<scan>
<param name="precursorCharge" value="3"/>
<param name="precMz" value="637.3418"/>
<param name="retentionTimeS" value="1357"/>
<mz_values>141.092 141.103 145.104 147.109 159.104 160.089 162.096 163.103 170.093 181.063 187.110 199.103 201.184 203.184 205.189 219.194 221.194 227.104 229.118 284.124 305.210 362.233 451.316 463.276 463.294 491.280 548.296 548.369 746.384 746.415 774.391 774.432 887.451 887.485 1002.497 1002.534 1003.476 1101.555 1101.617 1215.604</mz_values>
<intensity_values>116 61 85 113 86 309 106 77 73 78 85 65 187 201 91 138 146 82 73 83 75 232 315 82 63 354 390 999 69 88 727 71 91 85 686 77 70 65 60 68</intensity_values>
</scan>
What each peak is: 451.316 (y1), 548.369 (y2), 362.233 (b1), 491.280 (b2), 548.296 (b3), 774.391 (b5), 887.485 (b6), 1002.497 (b7), 1101.555 (b8), 1215.604 (b9), 463.276 (a2), 227.104 (PE internal), 229.118 (LD internal), 284.124 (EGP internal), 305.210 (intact tag)
Interpretation: [iTRAQ8plex]-GEGPELDVNM[Oxidation]PK[iTRAQ8plex] - confident, 99%
Molecular formula: C68[13C]14H136N20[15N]2O27S
Calculated monoisotopic mass: 1909.0076 Da
Precursor error: -2.1 ppm
Matched intensity: 62%
Cleavages seen: 10 of 11
From protein: AHNAK nucleoprotein (Ahnak, E9Q616)
Protein positions: 1012-1023
Species: Mus musculus

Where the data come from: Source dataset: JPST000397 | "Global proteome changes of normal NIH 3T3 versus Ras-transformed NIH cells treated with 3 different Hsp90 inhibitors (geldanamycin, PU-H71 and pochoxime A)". The sample originates from Mus musculus. Recorded for this sample: material: cultured fibroblast cells; time: 24 h treatment; medium: DMEM with 10% fetal bovine serum; mixed in run: normal NIH-3T3 and Ras-transformed NIH-3T3 cells treated with vehicle (DMSO), geldanamycin, PU-H71 or pochoxime A. Protein cleavage by trypsin. MS used: TripleTOF 5600.